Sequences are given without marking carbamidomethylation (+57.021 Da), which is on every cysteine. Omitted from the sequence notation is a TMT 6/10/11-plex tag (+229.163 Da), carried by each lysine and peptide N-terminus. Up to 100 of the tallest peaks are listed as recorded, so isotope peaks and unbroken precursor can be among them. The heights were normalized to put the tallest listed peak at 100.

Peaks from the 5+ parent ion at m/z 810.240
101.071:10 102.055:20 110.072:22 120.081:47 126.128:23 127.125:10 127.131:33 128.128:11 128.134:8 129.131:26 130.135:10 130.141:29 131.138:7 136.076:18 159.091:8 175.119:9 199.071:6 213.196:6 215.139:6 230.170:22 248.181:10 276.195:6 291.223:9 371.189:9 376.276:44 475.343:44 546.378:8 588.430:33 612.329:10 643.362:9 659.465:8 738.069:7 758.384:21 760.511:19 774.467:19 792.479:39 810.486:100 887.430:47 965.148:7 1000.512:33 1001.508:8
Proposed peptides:
- IDNADELLESFLEGFHDESTQVQLTLLTAIVK (fairly high)
Elemental formula: C176[13C]8H294N40[15N]2O59
Monoisotopic mass: 4046.1505 Da
Intensity explained: 67%
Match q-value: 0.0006
Protein's organism: Mus musculus
Stretches of unproven order: I1-A4, L8-L27
Peak assignments:
immonium F	120.081
b6	887.430
y2	475.343
y1	376.276
b7	1000.512
y3	588.430
reporter	127.131
reporter	130.141
reporter	129.131
reporter	126.128
immonium H	110.072
whole tag	230.170
b5	758.384
immonium E	102.055
y5	760.511
reporter	128.128
reporter	130.135
reporter	127.125
immonium Q	101.071
b4	643.362
y4	659.465
reporter	128.134
b7 13C	1001.508
reporter	131.138
int. LT	215.139

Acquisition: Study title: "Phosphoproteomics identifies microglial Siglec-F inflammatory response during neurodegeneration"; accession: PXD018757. The sample analysed here came from Mus musculus. Sample details: method: TMT labelled, phosphopeptide enrichment, LC-MS/MS. Cleaved with trypsin. Precursor fragmentation: HCD.